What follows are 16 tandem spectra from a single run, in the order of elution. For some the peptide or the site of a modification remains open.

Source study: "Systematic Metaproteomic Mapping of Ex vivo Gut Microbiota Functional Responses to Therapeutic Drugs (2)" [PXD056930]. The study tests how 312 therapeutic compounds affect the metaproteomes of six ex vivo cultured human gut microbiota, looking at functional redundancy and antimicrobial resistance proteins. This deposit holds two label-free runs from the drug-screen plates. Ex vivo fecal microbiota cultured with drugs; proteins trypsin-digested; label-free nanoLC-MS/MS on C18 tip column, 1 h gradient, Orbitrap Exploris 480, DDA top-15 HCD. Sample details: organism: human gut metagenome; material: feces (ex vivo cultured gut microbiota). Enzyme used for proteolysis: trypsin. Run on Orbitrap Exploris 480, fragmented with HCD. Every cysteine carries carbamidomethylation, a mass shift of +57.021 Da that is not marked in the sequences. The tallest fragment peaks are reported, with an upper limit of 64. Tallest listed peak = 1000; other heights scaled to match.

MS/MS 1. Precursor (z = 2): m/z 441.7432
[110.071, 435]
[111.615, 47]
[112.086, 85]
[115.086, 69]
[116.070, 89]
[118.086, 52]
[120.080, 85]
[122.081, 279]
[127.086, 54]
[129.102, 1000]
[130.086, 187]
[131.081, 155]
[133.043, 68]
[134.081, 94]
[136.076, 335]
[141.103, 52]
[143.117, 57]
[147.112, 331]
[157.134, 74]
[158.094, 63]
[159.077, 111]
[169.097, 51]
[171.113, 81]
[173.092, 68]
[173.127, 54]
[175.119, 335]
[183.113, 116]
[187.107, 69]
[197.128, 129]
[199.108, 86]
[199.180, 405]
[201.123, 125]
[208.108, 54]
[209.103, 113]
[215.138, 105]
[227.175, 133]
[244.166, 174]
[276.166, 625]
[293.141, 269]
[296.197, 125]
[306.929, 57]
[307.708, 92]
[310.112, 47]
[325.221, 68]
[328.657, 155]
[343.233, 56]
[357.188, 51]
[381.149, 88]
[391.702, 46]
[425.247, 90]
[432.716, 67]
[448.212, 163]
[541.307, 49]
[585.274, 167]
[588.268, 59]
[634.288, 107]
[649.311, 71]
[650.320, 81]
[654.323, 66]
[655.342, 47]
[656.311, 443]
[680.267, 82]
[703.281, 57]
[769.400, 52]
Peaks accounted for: immonium H = 110.071; immonium R-NH3 = 112.086; y1-NH3+ = 158.094; y1+ = 175.119; a2+ = 199.180; b2+ = 227.175; y2+ = 276.166; y5++ = 293.141; internal HGD = 310.112; y6++ = 328.657; internal AHGD = 381.149; y4+ = 448.212; y5+ = 585.274; y6+ = 656.311; y7+ = 769.400
Candidates:
* IIAHGDTR	0.90
Modifications: none; Matched intensity: 38%; Cleavages seen: 6 of 7

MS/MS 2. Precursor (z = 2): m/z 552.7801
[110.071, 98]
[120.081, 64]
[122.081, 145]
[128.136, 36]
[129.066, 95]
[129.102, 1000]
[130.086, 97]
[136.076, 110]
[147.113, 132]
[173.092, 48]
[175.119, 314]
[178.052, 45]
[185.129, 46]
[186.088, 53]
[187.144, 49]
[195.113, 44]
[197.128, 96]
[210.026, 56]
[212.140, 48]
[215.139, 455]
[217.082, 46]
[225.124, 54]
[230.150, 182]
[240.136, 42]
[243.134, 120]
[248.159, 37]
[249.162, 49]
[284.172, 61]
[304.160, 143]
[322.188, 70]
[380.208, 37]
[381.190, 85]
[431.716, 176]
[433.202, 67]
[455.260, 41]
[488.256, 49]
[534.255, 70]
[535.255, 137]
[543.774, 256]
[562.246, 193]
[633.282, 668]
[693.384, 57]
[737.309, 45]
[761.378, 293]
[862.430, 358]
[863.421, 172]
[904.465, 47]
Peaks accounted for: y1+ = 175.119; internal TK-H2O = 212.140; a2+ = 215.139; b2-H2O+ = 225.124; internal TK = 230.150; b2+ = 243.134; y2+ = 304.160; y6++ = 381.190; y7++ = 431.716; y3+ = 433.202; y8++ = 488.256; precursor-H2O++ = 543.774; y4+ = 562.246; y5+ = 633.282; y6+ = 761.378; y7+ = 862.430
Candidates:
* ELTKAEEER	0.99
Modifications: none; Matched intensity: 53%; Cleavages seen: 8 of 8

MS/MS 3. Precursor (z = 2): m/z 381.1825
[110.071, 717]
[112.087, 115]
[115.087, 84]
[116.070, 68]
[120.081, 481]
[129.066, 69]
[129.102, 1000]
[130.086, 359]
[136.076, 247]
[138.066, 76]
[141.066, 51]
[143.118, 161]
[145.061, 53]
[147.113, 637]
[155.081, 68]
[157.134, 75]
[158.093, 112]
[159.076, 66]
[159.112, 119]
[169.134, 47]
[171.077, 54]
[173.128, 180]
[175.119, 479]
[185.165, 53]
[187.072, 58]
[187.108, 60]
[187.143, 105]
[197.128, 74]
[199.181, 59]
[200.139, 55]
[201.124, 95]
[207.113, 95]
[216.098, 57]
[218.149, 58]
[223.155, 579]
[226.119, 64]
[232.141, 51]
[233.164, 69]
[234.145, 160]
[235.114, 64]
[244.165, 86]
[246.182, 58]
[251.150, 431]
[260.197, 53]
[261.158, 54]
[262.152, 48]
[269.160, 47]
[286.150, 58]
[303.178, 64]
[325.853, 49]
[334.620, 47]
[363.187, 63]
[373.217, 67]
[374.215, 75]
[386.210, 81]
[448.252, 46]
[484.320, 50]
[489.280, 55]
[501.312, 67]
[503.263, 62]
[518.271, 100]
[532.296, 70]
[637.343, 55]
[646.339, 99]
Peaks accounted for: no assignments
Candidates: no confident match

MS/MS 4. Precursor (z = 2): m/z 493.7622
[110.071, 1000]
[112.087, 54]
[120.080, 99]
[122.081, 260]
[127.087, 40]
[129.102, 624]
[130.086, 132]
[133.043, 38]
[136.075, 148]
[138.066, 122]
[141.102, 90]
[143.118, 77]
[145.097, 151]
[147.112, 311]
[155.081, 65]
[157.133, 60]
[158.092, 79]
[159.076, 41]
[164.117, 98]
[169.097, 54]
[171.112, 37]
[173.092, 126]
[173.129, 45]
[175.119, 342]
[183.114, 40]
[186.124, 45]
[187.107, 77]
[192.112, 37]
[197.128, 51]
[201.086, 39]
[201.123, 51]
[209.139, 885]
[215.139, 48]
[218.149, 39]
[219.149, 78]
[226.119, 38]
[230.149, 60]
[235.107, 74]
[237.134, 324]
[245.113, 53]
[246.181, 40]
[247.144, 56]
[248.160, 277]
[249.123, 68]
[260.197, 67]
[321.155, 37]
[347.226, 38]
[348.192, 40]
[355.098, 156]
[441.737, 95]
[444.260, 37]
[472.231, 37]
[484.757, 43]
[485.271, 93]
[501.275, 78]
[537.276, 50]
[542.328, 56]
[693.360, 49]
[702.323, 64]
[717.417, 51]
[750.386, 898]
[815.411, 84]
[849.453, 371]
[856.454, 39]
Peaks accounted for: immonium H = 110.071; immonium R-NH3 = 112.087; immonium Y = 136.075; internal VA-CO = 143.118; y1-NH3+ = 158.092; internal VA = 171.112; y1+ = 175.119; a2+ = 209.139; b2+ = 237.134; y2-NH3+ = 321.155; precursor-H2O++ = 484.757; y4+ = 537.276; y6+ = 693.360; y7+ = 750.386; y8+ = 849.453
Candidates:
* HVGGVAQYR	0.85
Modifications: none; Matched intensity: 50%; Cleavages seen: 5 of 8

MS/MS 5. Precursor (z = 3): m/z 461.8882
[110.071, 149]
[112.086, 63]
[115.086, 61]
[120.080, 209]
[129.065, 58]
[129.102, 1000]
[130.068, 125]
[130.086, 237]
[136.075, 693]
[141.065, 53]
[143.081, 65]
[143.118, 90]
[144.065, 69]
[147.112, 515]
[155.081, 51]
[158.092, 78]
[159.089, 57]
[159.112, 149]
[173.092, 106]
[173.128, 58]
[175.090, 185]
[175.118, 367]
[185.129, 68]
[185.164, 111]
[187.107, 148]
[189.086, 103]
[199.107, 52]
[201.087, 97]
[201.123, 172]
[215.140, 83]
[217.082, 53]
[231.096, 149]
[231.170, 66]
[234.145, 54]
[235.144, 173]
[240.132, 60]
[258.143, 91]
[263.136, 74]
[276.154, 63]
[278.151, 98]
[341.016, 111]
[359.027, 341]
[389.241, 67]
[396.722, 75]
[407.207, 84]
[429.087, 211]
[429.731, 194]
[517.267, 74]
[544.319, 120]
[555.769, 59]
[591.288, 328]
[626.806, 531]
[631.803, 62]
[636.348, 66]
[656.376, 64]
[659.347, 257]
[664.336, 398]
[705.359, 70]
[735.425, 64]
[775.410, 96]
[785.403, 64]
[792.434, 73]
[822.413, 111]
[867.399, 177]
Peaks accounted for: immonium R-NH3 = 112.086; immonium Y = 136.075; y1-NH3+ = 158.092; a2+ = 175.090; y1+ = 175.118; y3+ = 407.207; y9++ = 555.769; y10++ = 591.288; y11++ = 626.806; y7+ = 867.399
Candidates:
* MAASRPYAETMR	0.90
Modifications: none; Matched intensity: 26%; Cleavages seen: 6 of 11

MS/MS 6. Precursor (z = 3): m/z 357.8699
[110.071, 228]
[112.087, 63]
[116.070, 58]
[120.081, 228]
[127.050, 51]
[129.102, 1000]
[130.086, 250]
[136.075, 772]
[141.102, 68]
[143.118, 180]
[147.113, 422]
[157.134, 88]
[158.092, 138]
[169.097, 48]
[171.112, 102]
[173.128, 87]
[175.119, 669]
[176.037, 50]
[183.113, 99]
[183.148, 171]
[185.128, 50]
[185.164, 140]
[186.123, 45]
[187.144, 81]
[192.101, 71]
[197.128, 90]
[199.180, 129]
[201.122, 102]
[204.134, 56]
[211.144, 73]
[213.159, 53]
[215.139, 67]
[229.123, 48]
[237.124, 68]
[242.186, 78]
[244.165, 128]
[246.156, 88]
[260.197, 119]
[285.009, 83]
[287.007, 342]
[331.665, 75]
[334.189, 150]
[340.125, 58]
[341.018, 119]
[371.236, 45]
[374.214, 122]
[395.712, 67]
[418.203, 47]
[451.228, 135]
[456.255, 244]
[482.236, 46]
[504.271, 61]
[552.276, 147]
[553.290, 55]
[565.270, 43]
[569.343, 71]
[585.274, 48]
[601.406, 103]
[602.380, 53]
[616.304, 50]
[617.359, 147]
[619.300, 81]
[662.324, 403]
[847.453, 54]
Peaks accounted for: immonium R-NH3 = 112.087; immonium F = 120.081; a2+ = 141.102; y1-NH3+ = 158.092; b2+ = 169.097; y1+ = 175.119; b4-NH3++ = 197.128; y5++ = 331.665; y8+++ = 334.189; y6++ = 395.712; y3+ = 418.203; y4+ = 565.270; y5+ = 662.324
Candidates:
* APLKPFQDR	0.95
Modifications: none; Matched intensity: 23%; Cleavages seen: 7 of 8

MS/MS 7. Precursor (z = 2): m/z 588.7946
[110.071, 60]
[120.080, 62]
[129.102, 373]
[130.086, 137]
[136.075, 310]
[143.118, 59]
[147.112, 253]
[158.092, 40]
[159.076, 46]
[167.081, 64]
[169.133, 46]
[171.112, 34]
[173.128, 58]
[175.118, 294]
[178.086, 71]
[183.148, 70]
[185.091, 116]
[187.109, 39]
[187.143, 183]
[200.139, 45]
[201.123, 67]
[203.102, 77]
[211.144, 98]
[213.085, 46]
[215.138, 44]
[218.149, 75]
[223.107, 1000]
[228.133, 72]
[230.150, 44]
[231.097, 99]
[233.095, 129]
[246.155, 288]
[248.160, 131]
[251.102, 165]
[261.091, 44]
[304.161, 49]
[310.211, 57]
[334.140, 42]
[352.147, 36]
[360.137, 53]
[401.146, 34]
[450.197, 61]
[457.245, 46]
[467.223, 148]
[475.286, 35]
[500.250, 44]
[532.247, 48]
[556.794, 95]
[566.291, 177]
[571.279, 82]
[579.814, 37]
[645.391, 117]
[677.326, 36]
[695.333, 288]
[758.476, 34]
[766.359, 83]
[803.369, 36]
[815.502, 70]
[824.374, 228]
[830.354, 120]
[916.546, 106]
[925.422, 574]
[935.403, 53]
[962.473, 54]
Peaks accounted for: y1-H2O+ = 129.102; y1-NH3+ = 130.086; y1+ = 147.112; b5+ = 457.245
Candidates:
* GSAIQEEVSEK	0.20
* KAMQGAGTQER	0.05
The evidence is split between these peptides.
Further peaks fit a co-eluting peptide: SYTEEVYER [z=2] - y1+ = 175.118; b2+ = 251.102; y2+ = 304.161; y3+ = 467.223; y4+ = 566.291; y5+ = 695.333; y6+ = 824.374; y7+ = 925.422

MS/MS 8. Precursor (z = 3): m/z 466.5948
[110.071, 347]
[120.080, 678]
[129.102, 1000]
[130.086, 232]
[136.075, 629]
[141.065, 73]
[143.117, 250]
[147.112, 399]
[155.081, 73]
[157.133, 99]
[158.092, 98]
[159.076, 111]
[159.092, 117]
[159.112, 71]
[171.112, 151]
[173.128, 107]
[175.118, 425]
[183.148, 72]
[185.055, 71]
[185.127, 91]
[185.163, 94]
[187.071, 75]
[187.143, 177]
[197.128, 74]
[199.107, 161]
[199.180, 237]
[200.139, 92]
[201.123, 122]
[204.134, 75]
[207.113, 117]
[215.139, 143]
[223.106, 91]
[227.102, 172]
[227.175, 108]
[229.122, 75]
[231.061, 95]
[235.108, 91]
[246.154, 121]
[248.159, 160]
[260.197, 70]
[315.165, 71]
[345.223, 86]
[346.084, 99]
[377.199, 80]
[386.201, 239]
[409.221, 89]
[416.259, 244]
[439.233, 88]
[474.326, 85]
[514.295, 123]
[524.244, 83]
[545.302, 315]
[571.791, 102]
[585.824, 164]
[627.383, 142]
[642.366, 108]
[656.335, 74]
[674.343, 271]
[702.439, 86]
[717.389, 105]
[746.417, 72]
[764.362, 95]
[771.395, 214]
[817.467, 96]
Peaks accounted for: y1-NH3+ = 158.092; y1+ = 175.118; b2+ = 200.139; y2+ = 246.154; internal LGGS = 315.165; y3+ = 345.223; y7-H2O++ = 377.199; y7++ = 386.201; y4+ = 416.259; b6+ = 514.295; y5+ = 545.302; b7+ = 627.383; y6-H2O+ = 656.335; y6+ = 674.343; y7+ = 771.395
Candidates:
* AKLGGSLPEEAVAR	0.99
Modifications: none; Matched intensity: 25%; Cleavages seen: 9 of 13

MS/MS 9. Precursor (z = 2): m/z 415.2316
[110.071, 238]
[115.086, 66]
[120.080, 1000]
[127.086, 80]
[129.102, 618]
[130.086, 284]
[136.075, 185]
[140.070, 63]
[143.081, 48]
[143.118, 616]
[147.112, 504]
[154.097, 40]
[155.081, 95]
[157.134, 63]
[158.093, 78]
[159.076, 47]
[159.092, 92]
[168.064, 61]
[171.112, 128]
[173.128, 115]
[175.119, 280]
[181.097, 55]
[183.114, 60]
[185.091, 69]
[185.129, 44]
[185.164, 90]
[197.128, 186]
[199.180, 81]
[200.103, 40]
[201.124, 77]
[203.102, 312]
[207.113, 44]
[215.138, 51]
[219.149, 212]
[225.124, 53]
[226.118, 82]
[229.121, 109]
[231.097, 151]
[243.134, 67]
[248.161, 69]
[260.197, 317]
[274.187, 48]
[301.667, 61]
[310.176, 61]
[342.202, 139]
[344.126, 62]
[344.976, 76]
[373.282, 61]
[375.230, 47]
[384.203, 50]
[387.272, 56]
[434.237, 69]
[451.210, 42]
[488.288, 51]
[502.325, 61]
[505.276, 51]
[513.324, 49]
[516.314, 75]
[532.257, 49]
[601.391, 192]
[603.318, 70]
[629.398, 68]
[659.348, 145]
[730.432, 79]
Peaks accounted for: y1-H2O+ = 129.102; y1-NH3+ = 130.086; a2+ = 143.118; y1+ = 147.112; immonium W = 159.092; b2+ = 171.112; internal GPA = 226.118; y2+ = 248.161; y5++ = 301.667; y3+ = 434.237; y4+ = 505.276; y6+ = 659.348
Candidates:
* GIGPAWTK	0.95
Modifications: none; Matched intensity: 32%; Cleavages seen: 6 of 7

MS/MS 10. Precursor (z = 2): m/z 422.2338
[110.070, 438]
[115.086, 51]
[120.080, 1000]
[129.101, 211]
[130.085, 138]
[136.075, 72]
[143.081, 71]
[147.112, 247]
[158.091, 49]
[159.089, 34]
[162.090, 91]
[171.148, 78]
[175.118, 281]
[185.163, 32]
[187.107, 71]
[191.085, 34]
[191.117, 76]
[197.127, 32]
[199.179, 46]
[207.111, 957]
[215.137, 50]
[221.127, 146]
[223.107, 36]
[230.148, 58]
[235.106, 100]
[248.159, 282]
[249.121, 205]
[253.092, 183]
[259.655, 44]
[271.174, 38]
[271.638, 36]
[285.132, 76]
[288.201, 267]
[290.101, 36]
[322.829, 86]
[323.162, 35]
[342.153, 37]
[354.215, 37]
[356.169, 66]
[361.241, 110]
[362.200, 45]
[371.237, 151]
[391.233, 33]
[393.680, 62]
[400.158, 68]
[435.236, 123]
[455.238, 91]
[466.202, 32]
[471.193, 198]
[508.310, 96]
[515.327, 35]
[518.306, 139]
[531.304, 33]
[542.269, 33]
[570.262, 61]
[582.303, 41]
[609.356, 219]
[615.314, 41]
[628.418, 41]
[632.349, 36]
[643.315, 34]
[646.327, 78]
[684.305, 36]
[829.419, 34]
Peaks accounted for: immonium F = 120.080; y1-H2O+ = 129.101; y1-NH3+ = 130.085; y1+ = 147.112; internal IT-H2O = 197.127; a2+ = 207.111; internal IT = 215.137; internal FT-CO = 221.127; y2-H2O+ = 230.148; b2+ = 235.106; y2+ = 248.159; internal FT = 249.121; y3+ = 361.241; y4+ = 508.310; y5+ = 609.356
Candidates:
* SFTFITK	0.85
Modifications: none; Matched intensity: 50%; Cleavages seen: 5 of 6
Further peaks fit a co-eluting peptide: AFHDVNFM(+15.99)LR [z=3] - y1+ = 175.118; y2+ = 288.201; b3+ = 356.169; y3+ = 435.236; b4+ = 471.193; b5+ = 570.262; y4+ = 582.303; b6+ = 684.305

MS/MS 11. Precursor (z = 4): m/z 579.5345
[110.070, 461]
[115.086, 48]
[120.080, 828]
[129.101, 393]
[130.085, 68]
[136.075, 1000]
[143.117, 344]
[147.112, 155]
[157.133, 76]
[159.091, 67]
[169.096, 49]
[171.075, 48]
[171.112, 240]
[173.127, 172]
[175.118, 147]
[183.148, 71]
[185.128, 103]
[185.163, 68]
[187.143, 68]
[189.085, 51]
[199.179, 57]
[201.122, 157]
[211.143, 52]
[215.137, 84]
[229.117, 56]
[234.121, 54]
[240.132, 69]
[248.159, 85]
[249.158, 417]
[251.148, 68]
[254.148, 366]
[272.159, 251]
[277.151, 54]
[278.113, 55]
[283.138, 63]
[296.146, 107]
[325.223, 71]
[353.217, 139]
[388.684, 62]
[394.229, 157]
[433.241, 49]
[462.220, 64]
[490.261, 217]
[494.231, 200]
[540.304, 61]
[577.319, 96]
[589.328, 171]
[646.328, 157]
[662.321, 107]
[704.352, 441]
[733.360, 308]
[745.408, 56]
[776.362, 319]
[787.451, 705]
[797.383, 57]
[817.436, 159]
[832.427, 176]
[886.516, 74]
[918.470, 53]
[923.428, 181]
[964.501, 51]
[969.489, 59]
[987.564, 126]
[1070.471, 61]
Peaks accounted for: immonium H = 110.070; immonium F = 120.080; immonium Y = 136.075; y1+ = 175.118; a2+ = 249.158; b2+ = 277.151; y6+ = 646.328; b6-H2O+ = 704.352; y7+ = 733.360; y14++ = 797.383; y8+ = 832.427; y9+ = 969.489
Candidates:
* YISTEKNEAYFHVSPSMGVR	0.90
Modifications: none; Matched intensity: 38%; Cleavages seen: 7 of 19
Further peaks fit a co-eluting peptide: GITVPITVETK [z=2] - y1+ = 147.112; b2+ = 171.112; y2+ = 248.159; b3+ = 272.159; y5+ = 577.319; y7+ = 787.451; y8+ = 886.516; y9+ = 987.564

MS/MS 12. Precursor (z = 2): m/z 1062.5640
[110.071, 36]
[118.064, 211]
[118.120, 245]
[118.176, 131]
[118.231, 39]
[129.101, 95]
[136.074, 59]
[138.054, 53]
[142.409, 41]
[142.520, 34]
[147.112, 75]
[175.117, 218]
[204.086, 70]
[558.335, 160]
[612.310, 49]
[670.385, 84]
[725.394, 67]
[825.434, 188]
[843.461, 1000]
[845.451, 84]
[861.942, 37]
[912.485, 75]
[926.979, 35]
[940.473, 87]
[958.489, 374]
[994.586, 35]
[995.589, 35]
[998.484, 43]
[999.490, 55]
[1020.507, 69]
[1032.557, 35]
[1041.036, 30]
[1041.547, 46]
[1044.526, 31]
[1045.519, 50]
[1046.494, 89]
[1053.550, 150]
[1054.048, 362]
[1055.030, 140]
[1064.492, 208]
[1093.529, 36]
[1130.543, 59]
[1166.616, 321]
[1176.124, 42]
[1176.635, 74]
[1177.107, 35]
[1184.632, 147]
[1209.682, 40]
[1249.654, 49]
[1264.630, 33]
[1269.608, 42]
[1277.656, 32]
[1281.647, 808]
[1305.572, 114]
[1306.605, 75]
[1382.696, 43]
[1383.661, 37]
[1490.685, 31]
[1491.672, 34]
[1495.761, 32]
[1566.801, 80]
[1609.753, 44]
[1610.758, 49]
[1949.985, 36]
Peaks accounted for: no assignments
Candidates: no confident match

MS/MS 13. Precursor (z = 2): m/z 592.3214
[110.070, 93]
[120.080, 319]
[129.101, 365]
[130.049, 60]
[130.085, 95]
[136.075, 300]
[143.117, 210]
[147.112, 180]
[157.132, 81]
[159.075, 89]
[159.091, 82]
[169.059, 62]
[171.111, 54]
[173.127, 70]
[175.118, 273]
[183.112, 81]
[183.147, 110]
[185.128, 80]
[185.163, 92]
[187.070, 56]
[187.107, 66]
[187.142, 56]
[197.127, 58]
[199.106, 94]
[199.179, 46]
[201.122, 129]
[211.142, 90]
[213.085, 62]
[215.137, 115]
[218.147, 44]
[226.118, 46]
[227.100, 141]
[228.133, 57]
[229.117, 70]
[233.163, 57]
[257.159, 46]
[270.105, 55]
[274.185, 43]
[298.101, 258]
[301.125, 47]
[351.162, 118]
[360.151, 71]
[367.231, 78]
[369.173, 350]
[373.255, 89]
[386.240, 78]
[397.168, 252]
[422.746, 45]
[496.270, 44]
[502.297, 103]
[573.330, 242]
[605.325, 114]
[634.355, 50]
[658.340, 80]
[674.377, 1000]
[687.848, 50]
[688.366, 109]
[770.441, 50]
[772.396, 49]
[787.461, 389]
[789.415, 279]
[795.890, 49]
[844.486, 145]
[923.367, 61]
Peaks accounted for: b2+ = 169.059; y1+ = 175.118; y2-NH3+ = 257.159; a3+ = 270.105; y2+ = 274.185; b3+ = 298.101; a4+ = 369.173; y3+ = 373.255; b4+ = 397.168; y4+ = 502.297; y5+ = 573.330; y6+ = 674.377; y7-NH3+ = 770.441; y7+ = 787.461
Candidates:
* (-17.03)-QGEVITAEVVR	0.99
Modifications: cyclisation to pyroglutamate on the N-terminus; Matched intensity: 39%; Cleavages seen: 9 of 10

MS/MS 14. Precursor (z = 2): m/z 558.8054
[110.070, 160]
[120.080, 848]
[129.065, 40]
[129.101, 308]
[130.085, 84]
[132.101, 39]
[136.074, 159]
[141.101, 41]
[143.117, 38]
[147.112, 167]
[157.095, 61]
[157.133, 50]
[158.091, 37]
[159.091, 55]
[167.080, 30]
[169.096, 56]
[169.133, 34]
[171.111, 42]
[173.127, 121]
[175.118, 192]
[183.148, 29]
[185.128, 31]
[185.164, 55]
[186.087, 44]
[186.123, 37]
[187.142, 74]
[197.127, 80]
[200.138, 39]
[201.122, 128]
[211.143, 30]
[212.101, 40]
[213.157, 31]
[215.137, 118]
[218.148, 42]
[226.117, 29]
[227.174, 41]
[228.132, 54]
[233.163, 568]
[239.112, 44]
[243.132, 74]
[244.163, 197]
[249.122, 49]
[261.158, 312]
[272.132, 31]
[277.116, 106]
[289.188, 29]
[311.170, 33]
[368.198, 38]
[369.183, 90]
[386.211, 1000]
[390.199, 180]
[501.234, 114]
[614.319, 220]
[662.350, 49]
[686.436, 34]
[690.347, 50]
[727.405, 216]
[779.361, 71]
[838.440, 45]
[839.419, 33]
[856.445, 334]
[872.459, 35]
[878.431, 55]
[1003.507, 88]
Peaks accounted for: immonium F = 120.080; y1-NH3+ = 158.091; y1+ = 175.118; internal PN = 212.101; internal EI-CO = 215.137; internal IL = 227.174; a2+ = 233.163; internal EI = 243.132; internal FE-CO = 249.122; b2+ = 261.158; y2-NH3+ = 272.132; internal FE = 277.116; y3-H2O+ = 368.198; y3-NH3+ = 369.183; y3+ = 386.211; b3+ = 390.199; y4+ = 501.234; y5+ = 614.319; y6+ = 727.405; y7-H2O+ = 838.440; y7-NH3+ = 839.419; y7+ = 856.445; y8+ = 1003.507
Candidates:
* LFEILDPNR	0.98
Modifications: none; Matched intensity: 63%; Cleavages seen: 7 of 8

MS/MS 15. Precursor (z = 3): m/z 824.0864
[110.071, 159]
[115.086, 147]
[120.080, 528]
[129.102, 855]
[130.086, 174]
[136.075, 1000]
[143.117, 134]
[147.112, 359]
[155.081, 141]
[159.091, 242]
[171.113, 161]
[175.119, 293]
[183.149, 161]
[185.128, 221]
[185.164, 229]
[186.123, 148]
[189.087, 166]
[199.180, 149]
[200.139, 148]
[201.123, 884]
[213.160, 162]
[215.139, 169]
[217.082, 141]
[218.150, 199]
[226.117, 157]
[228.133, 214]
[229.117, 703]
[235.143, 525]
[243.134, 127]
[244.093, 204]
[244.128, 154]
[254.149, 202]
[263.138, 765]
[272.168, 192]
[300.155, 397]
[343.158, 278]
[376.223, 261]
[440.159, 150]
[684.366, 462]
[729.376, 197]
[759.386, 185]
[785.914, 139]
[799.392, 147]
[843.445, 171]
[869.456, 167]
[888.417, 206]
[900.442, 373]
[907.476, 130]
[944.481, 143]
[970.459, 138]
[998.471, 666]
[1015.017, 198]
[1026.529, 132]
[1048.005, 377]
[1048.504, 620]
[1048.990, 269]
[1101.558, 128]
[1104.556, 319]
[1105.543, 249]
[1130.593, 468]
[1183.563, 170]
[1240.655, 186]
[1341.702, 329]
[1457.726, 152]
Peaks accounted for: y1-H2O+ = 129.102; y1-NH3+ = 130.086; y1+ = 147.112; y2-H2O+ = 200.139; a2+ = 201.123; y2+ = 218.150; b2+ = 229.117; b3+ = 343.158; y13++ = 729.376; y14++ = 785.914; b8+ = 900.442; y18++ = 1015.017; y13+ = 1457.726
Candidates:
* DLNVDTEIIGCPIIREEDGLAK	0.90
Modifications: only the fixed ones; Matched intensity: 26%; Cleavages seen: 7 of 21

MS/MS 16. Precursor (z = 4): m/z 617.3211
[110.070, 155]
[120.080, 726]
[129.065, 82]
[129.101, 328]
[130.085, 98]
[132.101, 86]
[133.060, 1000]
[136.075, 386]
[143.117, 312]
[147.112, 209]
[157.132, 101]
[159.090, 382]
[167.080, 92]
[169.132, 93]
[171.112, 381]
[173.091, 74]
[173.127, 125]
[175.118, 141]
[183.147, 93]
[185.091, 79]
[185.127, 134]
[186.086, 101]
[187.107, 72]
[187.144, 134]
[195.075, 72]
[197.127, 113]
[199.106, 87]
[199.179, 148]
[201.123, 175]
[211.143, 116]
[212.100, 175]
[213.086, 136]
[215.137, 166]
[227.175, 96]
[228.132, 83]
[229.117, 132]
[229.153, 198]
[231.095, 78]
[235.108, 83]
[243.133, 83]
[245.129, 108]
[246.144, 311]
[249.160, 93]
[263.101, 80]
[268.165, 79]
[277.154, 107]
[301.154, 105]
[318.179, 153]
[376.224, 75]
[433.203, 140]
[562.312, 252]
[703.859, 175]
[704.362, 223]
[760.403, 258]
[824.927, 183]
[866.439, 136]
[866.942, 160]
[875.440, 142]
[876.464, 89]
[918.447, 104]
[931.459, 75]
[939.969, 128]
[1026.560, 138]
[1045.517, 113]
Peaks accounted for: immonium H = 110.070; immonium F = 120.080; y1+ = 133.060; a2+ = 143.117; b2+ = 171.112; internal DP-CO = 185.091; internal TI-CO = 187.144; internal TI-H2O = 197.127; internal IL-CO = 199.179; internal DP = 213.086; internal TI = 215.137; internal IL = 227.175; y2-H2O+ = 228.132; y2-NH3+ = 229.117; internal ET = 231.095; internal FD-CO = 235.108; internal IE = 243.133; y2+ = 246.144; internal FD = 263.101; b3+ = 318.179; b4+ = 433.203; b12++ = 703.859; b12++ M+1 = 704.362; b13++ = 760.403; b14++ = 824.927; b15-H2O++ = 866.439; b15-NH3++ = 866.942; b15++ = 875.440; b8-H2O+ = 876.464; b16-NH3++ = 931.459; b16++ = 939.969; b18-H2O++ = 1045.517
Candidates:
* VAFDPHKVHLFDIETEQTILN	0.98
Modifications: none; Matched intensity: 58%; Cleavages seen: 10 of 20